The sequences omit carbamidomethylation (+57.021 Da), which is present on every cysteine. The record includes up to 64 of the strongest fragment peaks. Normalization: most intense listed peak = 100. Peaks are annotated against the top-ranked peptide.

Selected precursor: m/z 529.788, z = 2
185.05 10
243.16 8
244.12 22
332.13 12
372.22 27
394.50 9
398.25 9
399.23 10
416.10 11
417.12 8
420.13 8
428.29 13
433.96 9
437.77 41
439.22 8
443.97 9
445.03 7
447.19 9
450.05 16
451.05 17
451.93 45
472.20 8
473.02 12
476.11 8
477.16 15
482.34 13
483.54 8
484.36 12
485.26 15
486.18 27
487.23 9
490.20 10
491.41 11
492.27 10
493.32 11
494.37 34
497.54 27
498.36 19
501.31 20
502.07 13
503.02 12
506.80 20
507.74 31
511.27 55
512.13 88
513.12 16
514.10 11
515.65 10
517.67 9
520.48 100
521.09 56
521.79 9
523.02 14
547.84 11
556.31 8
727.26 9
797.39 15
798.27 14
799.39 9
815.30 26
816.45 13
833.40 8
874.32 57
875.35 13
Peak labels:
- 244.12: y2 +PK
- 372.22: y4 +GA
- 485.26: y5 +L
- 243.16: y5^2
- 556.31: y6 +A
- 874.32: y9 +GNM(ox)
- 437.77: y9^2
- 494.37: y10^2 +L
- 185.05: b2 +AL
- 815.30: b9
- 486.18: b5-NH3
- 727.26: b8-NH3
- 797.39: b9-H2O
- 520.48: precursor-H2O^2
- 487.23: b5-NH3 13C
- 816.45: b9 13C
- 875.35: y9 13C
Ranking:
1) ALGNM(ox)ALGAPK - very strong
PTMs: oxidation on M5
Elemental formula: C45H79N13O14S
Theoretical neutral mass: 1057.5590 Da
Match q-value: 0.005
Measured neutral mass: 1057.561 Da
Order taken from the database: G3-M5, G8-A9, P10-K11

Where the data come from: The sample: run type: standard; material: synthetic tryptic peptide pool. Acquisition details: instrument Orbitrap Fusion ETD, fragmentation CID. The fragment scans are low resolution (about ±0.5 m/z). Sample: chemically synthesised peptides.